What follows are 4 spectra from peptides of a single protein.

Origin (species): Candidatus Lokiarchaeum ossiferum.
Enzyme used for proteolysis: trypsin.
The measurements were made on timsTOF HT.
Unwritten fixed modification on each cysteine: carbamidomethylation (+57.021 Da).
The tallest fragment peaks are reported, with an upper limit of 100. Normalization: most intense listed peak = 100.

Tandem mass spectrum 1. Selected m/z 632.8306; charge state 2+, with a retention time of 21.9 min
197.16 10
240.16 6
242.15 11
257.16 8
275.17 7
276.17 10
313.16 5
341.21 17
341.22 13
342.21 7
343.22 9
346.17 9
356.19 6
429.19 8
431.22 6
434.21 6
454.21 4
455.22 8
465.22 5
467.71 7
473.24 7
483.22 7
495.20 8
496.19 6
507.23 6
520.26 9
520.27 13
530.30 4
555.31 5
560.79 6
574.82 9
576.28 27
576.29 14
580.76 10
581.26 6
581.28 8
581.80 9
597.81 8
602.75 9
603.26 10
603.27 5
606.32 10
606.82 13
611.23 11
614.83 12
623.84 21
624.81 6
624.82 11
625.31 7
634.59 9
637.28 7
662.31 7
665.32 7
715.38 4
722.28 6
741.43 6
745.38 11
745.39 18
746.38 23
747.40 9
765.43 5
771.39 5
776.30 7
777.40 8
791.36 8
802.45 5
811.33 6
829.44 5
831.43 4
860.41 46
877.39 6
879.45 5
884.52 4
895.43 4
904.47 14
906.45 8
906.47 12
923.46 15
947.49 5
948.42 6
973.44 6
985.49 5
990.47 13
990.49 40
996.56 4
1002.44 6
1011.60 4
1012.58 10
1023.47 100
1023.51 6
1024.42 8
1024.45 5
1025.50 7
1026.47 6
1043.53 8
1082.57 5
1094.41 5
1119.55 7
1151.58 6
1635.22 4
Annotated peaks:
m/z 745.39: y(7)
m/z 860.41: y(8) +D
m/z 1023.47: y(9) +Y
m/z 1151.58: y(10) +K
m/z 576.29: y(10)^2+
m/z 747.40: b(7)
m/z 990.49: b(9) +QD
m/z 257.16: y(2)-H2O
m/z 356.19: internal-GGIQ
First choice: LKYDGGIQDQK
ID confidence: secure, 99%

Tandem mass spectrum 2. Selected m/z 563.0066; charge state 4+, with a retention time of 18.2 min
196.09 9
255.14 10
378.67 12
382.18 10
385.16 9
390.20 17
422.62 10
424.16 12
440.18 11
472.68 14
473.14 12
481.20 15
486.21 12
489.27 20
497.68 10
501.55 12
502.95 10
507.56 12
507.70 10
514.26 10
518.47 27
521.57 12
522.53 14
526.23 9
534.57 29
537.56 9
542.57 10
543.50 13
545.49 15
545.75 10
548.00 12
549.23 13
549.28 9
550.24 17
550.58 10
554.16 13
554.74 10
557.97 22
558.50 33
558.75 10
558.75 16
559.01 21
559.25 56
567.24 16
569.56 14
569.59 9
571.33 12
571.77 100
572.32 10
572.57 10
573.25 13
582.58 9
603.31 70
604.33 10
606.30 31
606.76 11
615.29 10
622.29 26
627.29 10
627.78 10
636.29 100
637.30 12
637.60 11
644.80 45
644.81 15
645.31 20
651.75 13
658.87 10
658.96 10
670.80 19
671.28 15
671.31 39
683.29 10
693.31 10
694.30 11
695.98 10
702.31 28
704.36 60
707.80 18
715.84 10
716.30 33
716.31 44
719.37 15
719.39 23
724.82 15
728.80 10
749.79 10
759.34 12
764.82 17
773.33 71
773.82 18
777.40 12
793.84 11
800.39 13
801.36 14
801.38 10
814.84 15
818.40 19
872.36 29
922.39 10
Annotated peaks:
m/z 390.20: y(3) +NEK
m/z 489.27: y(4) +V
m/z 603.31: y(5) +N
m/z 704.36: y(6) +T
m/z 818.40: y(7) +N
m/z 695.98: y(18)^3+
m/z 549.28: b(4)
m/z 606.30: b(5) +G
m/z 719.39: b(6) +L
m/z 514.26: b(9)^2+ +GHN
m/z 571.77: b(10)^2+ +D
m/z 636.29: b(11)^2+ +E
m/z 716.31: b(12)^2+ +C
m/z 773.33: b(13)^2+ +N
m/z 800.39: y(7)-H2O
m/z 801.38: y(7)-NH3
m/z 481.20: y(8)-NH3^2+
m/z 728.80: y(12)-NH3^2+
m/z 627.29: b(11)-H2O^2+
m/z 627.78: b(11)-NH3^2+
m/z 707.80: b(12)-NH3^2+
m/z 764.82: b(13)-NH3^2+
m/z 814.84: b(14)-H2O^2+
m/z 872.36: b(15)-NH3^2+
m/z 558.50: parent-H2O^4+
m/z 558.75: parent-NH3^4+
m/z 424.16: internal-GHND
First choice: YRQTGLGHNDECNTNVNEK
ID confidence: secure, 99%

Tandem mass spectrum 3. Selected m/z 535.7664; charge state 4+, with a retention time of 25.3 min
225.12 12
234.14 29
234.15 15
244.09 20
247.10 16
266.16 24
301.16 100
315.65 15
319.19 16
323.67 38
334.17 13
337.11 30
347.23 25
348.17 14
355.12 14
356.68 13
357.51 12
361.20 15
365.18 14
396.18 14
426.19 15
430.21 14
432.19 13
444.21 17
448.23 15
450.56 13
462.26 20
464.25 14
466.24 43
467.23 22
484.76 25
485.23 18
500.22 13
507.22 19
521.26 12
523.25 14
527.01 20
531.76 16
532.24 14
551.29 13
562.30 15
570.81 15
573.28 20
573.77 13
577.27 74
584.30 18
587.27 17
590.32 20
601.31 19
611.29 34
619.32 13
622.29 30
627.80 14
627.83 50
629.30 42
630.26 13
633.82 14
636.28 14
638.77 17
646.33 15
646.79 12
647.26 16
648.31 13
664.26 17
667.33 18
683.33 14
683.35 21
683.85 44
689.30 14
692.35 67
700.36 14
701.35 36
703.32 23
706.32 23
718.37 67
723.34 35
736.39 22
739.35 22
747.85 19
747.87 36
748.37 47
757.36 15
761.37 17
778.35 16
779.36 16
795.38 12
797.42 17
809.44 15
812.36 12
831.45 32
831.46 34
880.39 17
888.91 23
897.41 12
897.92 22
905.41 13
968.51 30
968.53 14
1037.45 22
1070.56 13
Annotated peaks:
m/z 234.15: y(2) +SK
m/z 347.23: y(3) +L
m/z 462.26: y(4) +D
m/z 590.32: y(5) +Q
m/z 718.37: y(6) +Q
m/z 831.46: y(7) +L
m/z 968.51: y(8) +H
m/z 484.76: y(8)^2+
m/z 570.81: y(10)^2+ +AT
m/z 627.83: y(11)^2+ +N
m/z 692.35: y(12)^2+ +E
m/z 266.16: b(2) +HK
m/z 466.24: b(4) +AE
m/z 629.30: b(5) +Y
m/z 757.36: b(6) +Q
m/z 897.41: b(15)^2+
m/z 573.28: y(5)-NH3
m/z 700.36: y(6)-H2O
m/z 701.35: y(6)-NH3
m/z 562.30: y(10)-NH3^2+
m/z 619.32: y(11)-NH3^2+
m/z 683.35: y(12)-H2O^2+
m/z 683.85: y(12)-NH3^2+
m/z 747.87: y(13)-NH3^2+
m/z 319.19: b(3)-H2O
m/z 448.23: b(4)-H2O
m/z 611.29: b(5)-H2O
m/z 739.35: b(6)-H2O
m/z 646.79: b(11)-NH3^2+
m/z 703.32: b(12)-NH3^2+
m/z 888.91: b(15)-NH3^2+
m/z 601.31: a(5)
m/z 444.21: internal-QDLS
m/z 485.23: internal-LQQD
m/z 748.37: y(13)-NH3^2+ isotope
First choice: HKAEYQENATHLQQDLSK
ID confidence: secure, 99%

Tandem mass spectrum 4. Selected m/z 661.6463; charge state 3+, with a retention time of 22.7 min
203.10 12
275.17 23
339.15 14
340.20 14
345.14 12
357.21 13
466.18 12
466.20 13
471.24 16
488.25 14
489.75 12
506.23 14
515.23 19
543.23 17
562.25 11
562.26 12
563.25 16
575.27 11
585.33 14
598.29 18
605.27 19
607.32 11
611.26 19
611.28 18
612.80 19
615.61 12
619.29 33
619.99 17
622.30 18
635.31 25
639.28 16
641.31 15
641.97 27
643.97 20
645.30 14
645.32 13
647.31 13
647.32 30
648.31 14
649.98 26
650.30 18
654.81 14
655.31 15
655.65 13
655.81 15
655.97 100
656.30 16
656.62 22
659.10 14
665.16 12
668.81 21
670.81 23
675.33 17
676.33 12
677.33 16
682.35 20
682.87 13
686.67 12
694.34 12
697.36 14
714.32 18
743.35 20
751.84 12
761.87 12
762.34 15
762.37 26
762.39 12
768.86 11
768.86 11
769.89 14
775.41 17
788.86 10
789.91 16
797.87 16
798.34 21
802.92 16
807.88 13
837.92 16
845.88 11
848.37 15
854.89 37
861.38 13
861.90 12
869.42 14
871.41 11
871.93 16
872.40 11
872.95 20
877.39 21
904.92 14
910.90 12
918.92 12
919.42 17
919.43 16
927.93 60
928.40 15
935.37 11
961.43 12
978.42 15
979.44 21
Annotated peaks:
m/z 275.17: y(2) +QK
m/z 562.25: y(5) +DGD
m/z 675.33: y(6) +L
m/z 762.37: y(7) +S
m/z 877.39: y(8) +D
m/z 978.42: y(9) +T
m/z 668.81: y(12)^2+ +KTE
m/z 927.93: y(16)^2+
m/z 647.31: b(5)
m/z 775.41: b(6) +K
m/z 611.28: b(10)^2+
m/z 654.81: b(11)^2+ +S
m/z 768.86: b(13)^2+ +LD
m/z 854.89: b(15)^2+ +GD
m/z 918.92: b(16)^2+ +Q
m/z 797.87: y(14)-H2O^2+
m/z 798.34: y(14)-NH3^2+
m/z 861.90: y(15)-H2O^2+
m/z 919.42: y(16)-NH3^2+
m/z 788.86: b(14)-NH3^2+
m/z 845.88: b(15)-H2O^2+
m/z 655.65: parent-H2O^3+
m/z 655.97: parent-NH3^3+
m/z 655.31: b(11)^2+ isotope
m/z 655.81: b(11)^2+ 2nd isotope
m/z 919.43: b(16)^2+ isotope
First choice: KNQEFKTETDSLDGDQK
ID confidence: secure, 99%

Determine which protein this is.
Transcription regulator TrmB N-terminal domain-containing protein (NEF87_001274, A0ABY6HQY6).

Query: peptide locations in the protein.
LKYDGGIQDQK (337-347), KNQEFKTETDSLDGDQK (550-566), YRQTGLGHNDECNTNVNEK (624-642), HKAEYQENATHLQQDLSK (840-857).

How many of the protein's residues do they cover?
65 of 1050 residues; coverage 6%.